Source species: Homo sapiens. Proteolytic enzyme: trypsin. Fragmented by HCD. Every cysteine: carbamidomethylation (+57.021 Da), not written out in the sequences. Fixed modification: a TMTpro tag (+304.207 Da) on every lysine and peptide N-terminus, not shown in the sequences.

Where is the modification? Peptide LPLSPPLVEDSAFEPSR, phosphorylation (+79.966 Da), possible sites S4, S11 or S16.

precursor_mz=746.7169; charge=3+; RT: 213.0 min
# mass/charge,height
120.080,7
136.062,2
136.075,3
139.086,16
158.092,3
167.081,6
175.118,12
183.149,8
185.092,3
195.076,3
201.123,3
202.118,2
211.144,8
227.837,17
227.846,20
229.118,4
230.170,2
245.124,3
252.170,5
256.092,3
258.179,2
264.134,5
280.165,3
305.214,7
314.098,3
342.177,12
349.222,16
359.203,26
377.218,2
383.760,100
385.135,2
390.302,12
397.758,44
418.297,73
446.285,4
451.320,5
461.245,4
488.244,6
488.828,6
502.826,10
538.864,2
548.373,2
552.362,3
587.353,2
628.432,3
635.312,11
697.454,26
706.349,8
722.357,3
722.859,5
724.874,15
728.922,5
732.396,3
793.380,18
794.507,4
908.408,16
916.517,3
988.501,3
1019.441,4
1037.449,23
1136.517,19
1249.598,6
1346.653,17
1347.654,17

Modification site S4, peptide LPLS[+79.9663]PPLVEDSAFEPSR. Looking at y(7) at 793.380, y(9) at 1037.449 and y(10) at 1136.517, the match is with S4, not with S11. A fit to y(3) at 359.203, y(9) at 1037.449 and y(10) at 1136.517 is obtained with S4 and not with S16.

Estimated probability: 0.99
Matched peaks:
120.080 imm F
158.092 y(1)-NH3
167.081 int PS-H2O
175.118 y(1)
183.149 int PL-CO
185.092 int PS
201.123 int VE-CO
211.144 int PL
229.118 int VE
245.124 y(2)-NH3
305.214 intact tag
342.177 y(3)-NH3
359.203 y(3)
390.302 a(1)
418.297 b(1)
488.244 y(4)
628.432 b(3)
635.312 y(5)
697.454 b(4)-H3PO4
706.349 y(6)
722.357 y(13)²⁺
722.859 y(13)²⁺+i
793.380 y(7)
794.507 b(5)-H3PO4
908.408 y(8)
1019.441 y(9)-H2O
1037.449 y(9)
1136.517 y(10)
1249.598 y(11)
1346.653 y(12)
1347.654 y(12)+i